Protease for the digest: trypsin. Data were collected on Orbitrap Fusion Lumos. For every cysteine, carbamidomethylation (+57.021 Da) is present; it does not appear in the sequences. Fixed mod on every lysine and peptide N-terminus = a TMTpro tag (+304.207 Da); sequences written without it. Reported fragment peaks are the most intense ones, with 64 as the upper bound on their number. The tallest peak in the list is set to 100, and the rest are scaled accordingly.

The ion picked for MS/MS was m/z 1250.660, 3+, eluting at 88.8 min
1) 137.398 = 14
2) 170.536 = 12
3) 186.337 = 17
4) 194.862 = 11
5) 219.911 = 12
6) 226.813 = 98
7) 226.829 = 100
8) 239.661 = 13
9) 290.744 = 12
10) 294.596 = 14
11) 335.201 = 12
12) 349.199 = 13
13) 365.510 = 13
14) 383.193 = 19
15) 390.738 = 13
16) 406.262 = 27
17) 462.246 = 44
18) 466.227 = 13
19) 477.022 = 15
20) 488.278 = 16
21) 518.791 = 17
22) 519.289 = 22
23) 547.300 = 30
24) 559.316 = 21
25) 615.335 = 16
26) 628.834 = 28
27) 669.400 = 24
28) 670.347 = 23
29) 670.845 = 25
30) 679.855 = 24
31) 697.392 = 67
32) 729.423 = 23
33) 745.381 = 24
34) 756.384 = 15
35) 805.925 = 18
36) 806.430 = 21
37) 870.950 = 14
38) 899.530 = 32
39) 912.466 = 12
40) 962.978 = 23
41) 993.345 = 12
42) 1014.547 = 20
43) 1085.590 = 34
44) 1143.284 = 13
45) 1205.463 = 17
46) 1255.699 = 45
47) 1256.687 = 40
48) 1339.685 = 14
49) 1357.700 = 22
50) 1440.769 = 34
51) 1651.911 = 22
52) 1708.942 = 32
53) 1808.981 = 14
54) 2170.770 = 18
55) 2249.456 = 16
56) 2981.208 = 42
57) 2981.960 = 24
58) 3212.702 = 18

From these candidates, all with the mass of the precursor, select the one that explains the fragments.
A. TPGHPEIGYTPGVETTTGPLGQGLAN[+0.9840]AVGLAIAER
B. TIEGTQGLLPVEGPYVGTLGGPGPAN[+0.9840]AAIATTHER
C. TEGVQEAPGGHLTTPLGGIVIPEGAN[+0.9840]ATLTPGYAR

A = TPGHPEIGYTPGVETTTGPLGQGLAN[+0.9840]AVGLAIAER. The b and y ion matches total 19 for A, 1 for B and 1 for C.

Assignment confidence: 98%
Fragment ions: b4^2 (349.199) | int. PGVE (383.193) | b1 (406.262) | b6^2 (462.246) | y4 (488.278) | b7^2 (518.791) | b7^2 13C (519.289) | b8^2 (547.300) | y5 (559.316) | b9^2 (628.834) | a4 (669.400) | b10-18^2 (670.347) | b10-18^2 13C (670.845) | b4 (697.392) | y7 (729.423) | b12^2 (756.384) | b13^2 (805.925) | b13^2 13C (806.430) | y9 (899.530) | y10 (1014.547) | y11 (1085.590) | y13 (1255.699) | b10-18 (1339.685) | b10 (1357.700) | y15 (1440.769) | y19 (1808.981)